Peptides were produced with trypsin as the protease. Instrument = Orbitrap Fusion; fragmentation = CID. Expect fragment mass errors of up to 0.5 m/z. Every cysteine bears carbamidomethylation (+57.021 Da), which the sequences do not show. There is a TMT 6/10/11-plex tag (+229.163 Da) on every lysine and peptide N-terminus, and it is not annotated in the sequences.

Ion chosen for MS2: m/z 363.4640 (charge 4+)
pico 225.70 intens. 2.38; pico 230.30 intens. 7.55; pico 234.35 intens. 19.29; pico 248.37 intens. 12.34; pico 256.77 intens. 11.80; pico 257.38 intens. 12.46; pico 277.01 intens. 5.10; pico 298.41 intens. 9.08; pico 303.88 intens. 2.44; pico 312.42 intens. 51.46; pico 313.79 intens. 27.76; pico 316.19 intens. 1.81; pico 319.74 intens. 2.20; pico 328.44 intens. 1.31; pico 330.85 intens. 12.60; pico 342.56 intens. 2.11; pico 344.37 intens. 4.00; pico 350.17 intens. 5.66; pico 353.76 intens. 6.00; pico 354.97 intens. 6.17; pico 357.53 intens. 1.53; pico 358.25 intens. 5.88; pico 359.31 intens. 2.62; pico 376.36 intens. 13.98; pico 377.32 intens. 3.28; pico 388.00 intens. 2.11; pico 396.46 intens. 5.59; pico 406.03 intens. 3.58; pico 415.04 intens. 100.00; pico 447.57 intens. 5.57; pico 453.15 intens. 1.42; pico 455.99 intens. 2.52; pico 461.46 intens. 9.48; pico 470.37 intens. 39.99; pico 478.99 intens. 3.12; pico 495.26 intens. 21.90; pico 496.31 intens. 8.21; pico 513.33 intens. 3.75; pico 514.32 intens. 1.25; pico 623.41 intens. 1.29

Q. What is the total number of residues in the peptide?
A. Number of residues: 8.

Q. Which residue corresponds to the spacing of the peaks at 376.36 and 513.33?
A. A difference of 136.97 is observed; it matches histidine (H), residue mass 137.06.

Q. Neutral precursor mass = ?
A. 1449.827 Da, calculated as (m/z − 1.00728) × 4.

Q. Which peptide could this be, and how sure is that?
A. QHQPAFHK [secure, 99%]

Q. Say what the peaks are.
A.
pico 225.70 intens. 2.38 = ?; pico 230.30 intens. 7.55 = ?; pico 234.35 intens. 19.29 = ?; pico 248.37 intens. 12.34 = b2++; pico 256.77 intens. 11.80 = ?; pico 257.38 intens. 12.46 = y2++; pico 277.01 intens. 5.10 = ?; pico 298.41 intens. 9.08 = ?; pico 303.88 intens. 2.44 = ?; pico 312.42 intens. 51.46 = b3++; pico 313.79 intens. 27.76 = ?; pico 316.19 intens. 1.81 = ?; pico 319.74 intens. 2.20 = ?; pico 328.44 intens. 1.31 = ?; pico 330.85 intens. 12.60 = y3++; pico 342.56 intens. 2.11 = ?; pico 344.37 intens. 4.00 = ?; pico 350.17 intens. 5.66 = ?; pico 353.76 intens. 6.00 = ?; pico 354.97 intens. 6.17 = ?; pico 357.53 intens. 1.53 = ?; pico 358.25 intens. 5.88 = ?; pico 359.31 intens. 2.62 = ?; pico 376.36 intens. 13.98 = y1; pico 377.32 intens. 3.28 = y1 M+1; pico 388.00 intens. 2.11 = ?; pico 396.46 intens. 5.59 = b5++; pico 406.03 intens. 3.58 = ?; pico 415.04 intens. 100.00 = y5++; pico 447.57 intens. 5.57 = ?; pico 453.15 intens. 1.42 = ?; pico 455.99 intens. 2.52 = ?; pico 461.46 intens. 9.48 = ?; pico 470.37 intens. 39.99 = ?; pico 478.99 intens. 3.12 = y6++; pico 495.26 intens. 21.90 = b2; pico 496.31 intens. 8.21 = b2 M+1; pico 513.33 intens. 3.75 = y2; pico 514.32 intens. 1.25 = y2 M+1; pico 623.41 intens. 1.29 = ?

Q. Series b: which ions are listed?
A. b2, b3 and b5.

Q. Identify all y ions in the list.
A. y1, y2, y3, y5 and y6.

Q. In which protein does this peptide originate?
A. TFIIS N-terminal domain-containing protein (PAPYR_9620, A0ABQ8U820), residues 393 to 400.

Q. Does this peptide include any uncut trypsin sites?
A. Missed cleavages: none.